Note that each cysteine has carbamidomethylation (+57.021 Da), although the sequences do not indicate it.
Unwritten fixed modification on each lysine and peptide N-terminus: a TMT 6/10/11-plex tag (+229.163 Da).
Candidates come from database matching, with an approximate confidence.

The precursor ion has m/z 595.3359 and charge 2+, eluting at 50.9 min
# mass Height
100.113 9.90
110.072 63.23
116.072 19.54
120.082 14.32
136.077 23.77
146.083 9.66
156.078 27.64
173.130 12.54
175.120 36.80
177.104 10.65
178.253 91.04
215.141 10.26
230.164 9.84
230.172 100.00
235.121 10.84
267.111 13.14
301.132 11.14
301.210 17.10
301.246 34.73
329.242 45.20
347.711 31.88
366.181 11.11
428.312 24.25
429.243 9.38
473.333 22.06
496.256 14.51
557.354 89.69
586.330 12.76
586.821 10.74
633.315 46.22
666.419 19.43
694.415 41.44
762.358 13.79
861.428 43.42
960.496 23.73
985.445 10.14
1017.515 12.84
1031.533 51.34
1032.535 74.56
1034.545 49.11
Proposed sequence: VVEHYTGR (confident, 99%)
Molecular formula: C50[13C]4H85N14[15N]O15 | Error: +9.9 ppm | From protein: Transcriptional regulator domain protein (Dhaf_0105, B8FZ91) | Measured neutral mass: 1188.657 Da
Matched peaks:
| m/z | ion |
|---|---|
| 175.120 | y1 +R |
| 496.256 | y4 +YTG |
| 633.315 | y5 +H |
| 762.358 | y6 +E |
| 861.428 | y7 +V |
| 329.242 | b1 +V |
| 428.312 | b2 +V |
| 557.354 | b3 +E |
| 694.415 | b4 +H |
| 347.711 | b4²⁺ |
| 429.243 | b5²⁺ +Y |
| 301.246 | a1 |
| 666.419 | a4 |
| 586.330 | precursor-H2O²⁺ |
| 586.821 | precursor-NH3²⁺ |
| 267.111 | internal EH |
| 301.132 | internal HY |
| 366.181 | internal VEH |
| 110.072 | immonium H |
| 136.077 | immonium Y |
| 230.172 | cleaved tag |

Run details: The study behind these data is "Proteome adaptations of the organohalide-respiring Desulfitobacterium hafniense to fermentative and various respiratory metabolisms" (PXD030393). The sample material stems from Desulfitobacterium hafniense DCB-2. Desulfitobacterium hafniense strain DCB-2 was grown in six conditions (pyruvate fermentation and five respiratory combinations of electron donors: pyruvate, lactate, H2; and acceptors: fumarate, the organohalide 3-chloro-4-hydroxyphenylacetate) to identify proteins linked to each energy metabolism. Triplicate cultures (18 samples) were split over two TMT10plex sets with a pooled bridge channel, each set fractionated into 12 OFF-Gel fractions. The sample: strain: DCB-2; material: cells; extract: OFF-Gel peptide fraction; fraction: 10. The protease used was trypsin. Instrument used: Orbitrap Fusion Lumos. Fragmentation used: HCD.